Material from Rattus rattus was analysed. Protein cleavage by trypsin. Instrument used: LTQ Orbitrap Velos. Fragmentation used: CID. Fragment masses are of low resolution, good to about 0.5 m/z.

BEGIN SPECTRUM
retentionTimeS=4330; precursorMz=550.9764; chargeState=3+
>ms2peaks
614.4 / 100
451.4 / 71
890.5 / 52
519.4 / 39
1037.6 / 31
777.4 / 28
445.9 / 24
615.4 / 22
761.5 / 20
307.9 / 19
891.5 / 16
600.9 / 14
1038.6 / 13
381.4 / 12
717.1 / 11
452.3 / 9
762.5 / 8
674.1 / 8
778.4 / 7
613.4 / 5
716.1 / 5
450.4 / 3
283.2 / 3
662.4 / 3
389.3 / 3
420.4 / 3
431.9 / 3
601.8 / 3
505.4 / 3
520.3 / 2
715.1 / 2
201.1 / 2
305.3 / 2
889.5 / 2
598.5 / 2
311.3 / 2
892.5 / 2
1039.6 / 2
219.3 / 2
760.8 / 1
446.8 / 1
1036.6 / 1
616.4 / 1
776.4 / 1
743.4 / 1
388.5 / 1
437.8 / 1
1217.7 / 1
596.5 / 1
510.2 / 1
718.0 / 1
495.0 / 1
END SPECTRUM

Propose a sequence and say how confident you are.
[+304.2054]-DLEDLFYK[+304.2054]
Match confidence: 0.99

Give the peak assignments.
y2^2+ (307.9), y3^2+ (381.4), b4^2+ (389.3), b1 (420.4), b5^2+ (445.9), y1 (451.4), y1 13C (452.3), a2 (505.4), b6^2+ (519.4), b7^2+ (600.9), y2 (614.4), y2 13C (615.4), b3 (662.4), y3 (761.5), y3 13C (762.5), b4 (777.4), b4 13C (778.4), b5 (890.5), b5 13C (891.5), b6 (1037.6), b6 13C (1038.6)

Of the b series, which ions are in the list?
b1, b3, b4, b5, b6 and b7.

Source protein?
Serine/arginine-rich splicing factor 9 (Srsf9, Q5PPI1, Rattus norvegicus), residues 29 to 36; it is shared, with other genes numbering 1.

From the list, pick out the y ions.
y1, y2 and y3.